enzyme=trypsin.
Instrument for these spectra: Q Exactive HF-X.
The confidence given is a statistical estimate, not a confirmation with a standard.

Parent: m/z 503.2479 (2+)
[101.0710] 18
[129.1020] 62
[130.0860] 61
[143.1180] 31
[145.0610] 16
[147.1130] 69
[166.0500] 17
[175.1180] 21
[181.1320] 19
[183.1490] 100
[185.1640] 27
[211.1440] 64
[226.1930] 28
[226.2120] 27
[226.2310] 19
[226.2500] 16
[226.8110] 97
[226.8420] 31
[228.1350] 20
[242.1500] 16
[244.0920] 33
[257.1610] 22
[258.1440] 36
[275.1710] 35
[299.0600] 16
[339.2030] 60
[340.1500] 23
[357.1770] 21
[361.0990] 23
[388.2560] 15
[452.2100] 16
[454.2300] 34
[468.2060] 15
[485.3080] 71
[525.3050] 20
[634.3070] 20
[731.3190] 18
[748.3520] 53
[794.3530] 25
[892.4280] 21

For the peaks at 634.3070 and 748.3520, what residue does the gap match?
Gap 114.0450: asparagine (N), residue mass 114.0429.

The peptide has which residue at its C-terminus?
Lysine (K).

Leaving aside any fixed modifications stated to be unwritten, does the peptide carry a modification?
Yes, the following: methylthio (MMTS) blocking on C5.

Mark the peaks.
[(101.0710, "Q immonium"), (129.1020, "y1-H2O+"), (130.0860, "y1-NH3+"), (145.0610, "b2+"), (147.1130, "y1+"), (257.1610, "y2-H2O+"), (258.1440, "b3+"), (275.1710, "y2+"), (339.2030, "PIQ internal"), (361.0990, "NC(mmts)P internal"), (388.2560, "y3+"), (485.3080, "y4+"), (634.3070, "y5+"), (731.3190, "b7+"), (748.3520, "y6+")]

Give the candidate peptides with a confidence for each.
  SGINC(mmts)PIQK (0.99)

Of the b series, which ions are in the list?
b2, b3 and b7.